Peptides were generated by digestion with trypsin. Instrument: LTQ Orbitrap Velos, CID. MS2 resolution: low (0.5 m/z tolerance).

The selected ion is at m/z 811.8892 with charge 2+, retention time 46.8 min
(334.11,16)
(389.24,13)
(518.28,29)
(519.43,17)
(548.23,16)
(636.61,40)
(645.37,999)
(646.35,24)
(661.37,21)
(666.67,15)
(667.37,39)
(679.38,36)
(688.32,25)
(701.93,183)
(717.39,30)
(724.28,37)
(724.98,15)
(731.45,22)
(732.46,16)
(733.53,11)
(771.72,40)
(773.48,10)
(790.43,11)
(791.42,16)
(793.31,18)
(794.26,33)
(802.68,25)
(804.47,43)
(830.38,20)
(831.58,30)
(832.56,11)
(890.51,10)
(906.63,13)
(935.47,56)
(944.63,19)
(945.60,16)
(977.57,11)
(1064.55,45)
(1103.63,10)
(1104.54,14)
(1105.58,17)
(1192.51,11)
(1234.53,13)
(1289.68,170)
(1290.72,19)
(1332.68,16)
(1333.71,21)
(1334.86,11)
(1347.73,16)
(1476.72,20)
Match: GYLPQEMSAQELEK (99%)
Chemical formula: C70H111N17O25S
Theoretical neutral mass: 1621.7658 Da
Intensity explained: 70%
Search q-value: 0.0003
Measured neutral mass: 1621.764 Da
Residues whose order the peaks leave open: G1-Y2, P4-Q5, L12-E13
Ion assignments:
(334.11,16) (?)
(389.24,13) (y3)
(518.28,29) (y4)
(519.43,17) (?)
(548.23,16) (?)
(636.61,40) (?)
(645.37,999) (y11^2)
(646.35,24) (y5)
(661.37,21) (?)
(666.67,15) (?)
(667.37,39) (?)
(679.38,36) (?)
(688.32,25) (b6)
(701.93,183) (y12^2)
(717.39,30) (y6)
(724.28,37) (?)
(724.98,15) (?)
(731.45,22) (?)
(732.46,16) (?)
(733.53,11) (?)
(771.72,40) (?)
(773.48,10) (?)
(790.43,11) (?)
(791.42,16) (?)
(793.31,18) (?)
(794.26,33) (?)
(802.68,25) (?)
(804.47,43) (y7)
(830.38,20) (?)
(831.58,30) (?)
(832.56,11) (?)
(890.51,10) (?)
(906.63,13) (?)
(935.47,56) (y8)
(944.63,19) (?)
(945.60,16) (?)
(977.57,11) (?)
(1064.55,45) (y9)
(1103.63,10) (?)
(1104.54,14) (?)
(1105.58,17) (?)
(1192.51,11) (?)
(1234.53,13) (b11)
(1289.68,170) (y11)
(1290.72,19) (y11 iso1)
(1332.68,16) (?)
(1333.71,21) (?)
(1334.86,11) (?)
(1347.73,16) (?)
(1476.72,20) (b13)